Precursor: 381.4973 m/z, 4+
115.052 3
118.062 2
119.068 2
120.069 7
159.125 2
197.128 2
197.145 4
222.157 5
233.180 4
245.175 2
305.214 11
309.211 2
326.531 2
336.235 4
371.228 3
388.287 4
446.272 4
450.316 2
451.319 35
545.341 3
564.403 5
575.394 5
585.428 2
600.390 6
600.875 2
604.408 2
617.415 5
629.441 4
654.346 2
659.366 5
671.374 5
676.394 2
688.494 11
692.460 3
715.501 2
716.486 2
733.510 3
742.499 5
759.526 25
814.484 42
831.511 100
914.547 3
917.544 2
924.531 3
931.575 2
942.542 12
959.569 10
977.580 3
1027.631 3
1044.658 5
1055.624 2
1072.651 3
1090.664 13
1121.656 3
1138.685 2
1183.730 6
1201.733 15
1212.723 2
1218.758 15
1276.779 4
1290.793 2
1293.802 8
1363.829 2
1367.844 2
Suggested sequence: [TMTpro]-RRVDQLK[TMTpro]
Conf.: 0.95
Modified residues: a TMTpro tag on the N-terminus and a TMTpro tag on K7; Chemical formula: C54[13C]14H121N17[15N]4O17; Theoretical neutral mass: 1521.9600 Da; Mass error: +0.0 ppm; Protein match: Keratin, type II cytoskeletal 1 (KRT1, P04264); Location: 240-246; Species: Homo sapiens
Labelled peaks: y1 at 451.319 | y2 at 564.403 | y3 at 692.460 | b2 at 617.415 | b2^2 at 309.211 | b3 at 716.486 | b4 at 831.511 | b5 at 959.569 | b6 at 1072.651 | b2-NH3 at 600.390 | b4-NH3 at 814.484 | b5-NH3 at 942.542 | b6-NH3 at 1055.624 | a3 at 688.494 | a5 at 931.575 | a6 at 1044.658 | cleaved tag at 305.214

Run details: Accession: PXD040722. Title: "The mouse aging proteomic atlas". Sample from Mus musculus. The sample: strain: C57BL/6J; genotype: wild type; mixed in run: ages 6, 15, 24 and 30 months. The peptides come from proteins digested with trypsin. Note that the instrument was Orbitrap Fusion Lumos.